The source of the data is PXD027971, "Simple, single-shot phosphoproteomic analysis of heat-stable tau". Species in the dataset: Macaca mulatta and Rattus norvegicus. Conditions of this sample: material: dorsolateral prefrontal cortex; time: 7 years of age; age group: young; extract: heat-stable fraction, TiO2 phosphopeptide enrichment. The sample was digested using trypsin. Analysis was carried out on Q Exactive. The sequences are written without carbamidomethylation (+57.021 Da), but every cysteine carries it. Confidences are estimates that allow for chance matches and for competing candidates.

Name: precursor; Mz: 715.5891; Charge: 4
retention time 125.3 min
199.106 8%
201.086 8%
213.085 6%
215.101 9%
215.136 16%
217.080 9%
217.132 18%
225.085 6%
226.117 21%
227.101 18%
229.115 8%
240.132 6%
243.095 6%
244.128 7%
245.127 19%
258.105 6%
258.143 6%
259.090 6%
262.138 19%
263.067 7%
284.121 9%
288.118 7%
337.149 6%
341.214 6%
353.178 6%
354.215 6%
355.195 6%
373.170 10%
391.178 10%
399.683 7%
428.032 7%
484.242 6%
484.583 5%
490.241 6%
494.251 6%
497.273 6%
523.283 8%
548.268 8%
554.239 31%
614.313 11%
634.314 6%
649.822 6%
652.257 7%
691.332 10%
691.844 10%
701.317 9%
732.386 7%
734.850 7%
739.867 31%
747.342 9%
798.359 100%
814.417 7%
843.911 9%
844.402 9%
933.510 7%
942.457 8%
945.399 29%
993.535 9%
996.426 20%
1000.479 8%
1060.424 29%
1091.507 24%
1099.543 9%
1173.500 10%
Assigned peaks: 262.14 = y2; 391.18 = y3; 554.24 = y4; 701.32 = y5; 798.36 = y6; 399.68 = y6²⁺; 945.40 = y7; 1060.42 = y8; 1173.50 = y9; 215.10 = b2; 814.42 = b7; 1000.48 = b9; 1099.54 = b10; 614.31 = b12²⁺; 649.82 = b13²⁺; 843.91 = b17²⁺; 244.13 = y2-H2O; 373.17 = y3-H2O; 996.43 = y8-CH4SO; 691.33 = b14-H2O²⁺; 691.84 = b14-NH3²⁺; 734.85 = b15-H2O²⁺; 201.09 = int AE; 217.13 = int PF-CO; 229.12 = int LD; 245.13 = int PF; 263.07 = int DM[Oxidation]; 288.12 = int SAE; 652.26 = int PFYED
Putative IDs:
- VDDKDKIEGVGAATSAELDM[Oxidation]PFYEDK - 99%
Backbone bonds with an ion: 14 of 25
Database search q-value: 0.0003